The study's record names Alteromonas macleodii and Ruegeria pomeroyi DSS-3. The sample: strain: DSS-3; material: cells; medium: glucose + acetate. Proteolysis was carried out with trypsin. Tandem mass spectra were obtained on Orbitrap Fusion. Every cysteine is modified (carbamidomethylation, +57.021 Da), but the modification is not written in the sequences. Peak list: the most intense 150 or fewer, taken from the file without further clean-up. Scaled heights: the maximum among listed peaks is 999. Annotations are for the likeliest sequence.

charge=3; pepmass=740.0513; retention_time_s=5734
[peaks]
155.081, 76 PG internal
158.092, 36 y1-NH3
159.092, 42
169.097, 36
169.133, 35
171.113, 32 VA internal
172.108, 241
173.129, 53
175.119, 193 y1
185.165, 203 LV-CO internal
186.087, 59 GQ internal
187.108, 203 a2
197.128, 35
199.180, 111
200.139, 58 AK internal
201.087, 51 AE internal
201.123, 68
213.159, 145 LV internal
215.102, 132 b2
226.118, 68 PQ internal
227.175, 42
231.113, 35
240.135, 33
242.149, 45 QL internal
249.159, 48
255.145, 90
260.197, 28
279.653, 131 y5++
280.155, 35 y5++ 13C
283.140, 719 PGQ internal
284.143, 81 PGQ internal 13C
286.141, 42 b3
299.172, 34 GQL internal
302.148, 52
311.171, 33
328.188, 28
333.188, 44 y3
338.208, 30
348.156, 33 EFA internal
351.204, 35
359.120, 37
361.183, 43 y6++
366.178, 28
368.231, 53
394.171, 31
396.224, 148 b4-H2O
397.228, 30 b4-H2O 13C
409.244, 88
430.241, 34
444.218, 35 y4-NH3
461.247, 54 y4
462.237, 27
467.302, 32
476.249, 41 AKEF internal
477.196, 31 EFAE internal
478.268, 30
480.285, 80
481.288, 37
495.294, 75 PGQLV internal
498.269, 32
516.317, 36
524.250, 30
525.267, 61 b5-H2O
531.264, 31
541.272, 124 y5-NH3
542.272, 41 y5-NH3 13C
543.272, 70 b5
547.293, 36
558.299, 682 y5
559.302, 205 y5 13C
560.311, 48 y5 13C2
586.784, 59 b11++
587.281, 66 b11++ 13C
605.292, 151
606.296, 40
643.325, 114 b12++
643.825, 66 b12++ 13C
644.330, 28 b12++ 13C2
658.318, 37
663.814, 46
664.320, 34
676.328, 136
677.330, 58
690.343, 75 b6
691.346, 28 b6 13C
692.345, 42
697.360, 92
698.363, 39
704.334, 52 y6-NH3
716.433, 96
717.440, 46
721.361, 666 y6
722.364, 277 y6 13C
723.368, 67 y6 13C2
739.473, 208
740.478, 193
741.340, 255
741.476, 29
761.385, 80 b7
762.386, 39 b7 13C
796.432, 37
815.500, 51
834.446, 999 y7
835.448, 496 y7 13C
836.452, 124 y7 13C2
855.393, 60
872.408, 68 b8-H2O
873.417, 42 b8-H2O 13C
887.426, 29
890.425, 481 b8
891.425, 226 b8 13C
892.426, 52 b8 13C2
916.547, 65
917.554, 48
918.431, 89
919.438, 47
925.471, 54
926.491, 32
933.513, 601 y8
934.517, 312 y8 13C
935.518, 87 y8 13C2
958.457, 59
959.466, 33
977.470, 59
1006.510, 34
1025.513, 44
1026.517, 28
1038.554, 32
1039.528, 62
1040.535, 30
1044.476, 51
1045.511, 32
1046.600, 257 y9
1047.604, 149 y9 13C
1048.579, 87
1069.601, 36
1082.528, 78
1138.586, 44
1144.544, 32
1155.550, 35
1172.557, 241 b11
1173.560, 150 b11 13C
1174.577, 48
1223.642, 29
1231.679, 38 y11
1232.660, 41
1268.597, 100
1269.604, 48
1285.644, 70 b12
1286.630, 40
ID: DVAKEFAEPGQLVIYPQGTR
Probability correct: 99%
Formula: C100H156N26O31
Mass error: -4.9 ppm
Backbone bonds with an ion: 15 of 19
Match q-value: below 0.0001
Species: Ruegeria pomeroyi
Precursor neutral mass: 2217.132 Da
Likely also present: ILQGTVTSDANAQTVTVLVER (3+, m/z 739.07): b2 227.175, y4 516.317, y6 716.433, y7 815.500, y8 916.547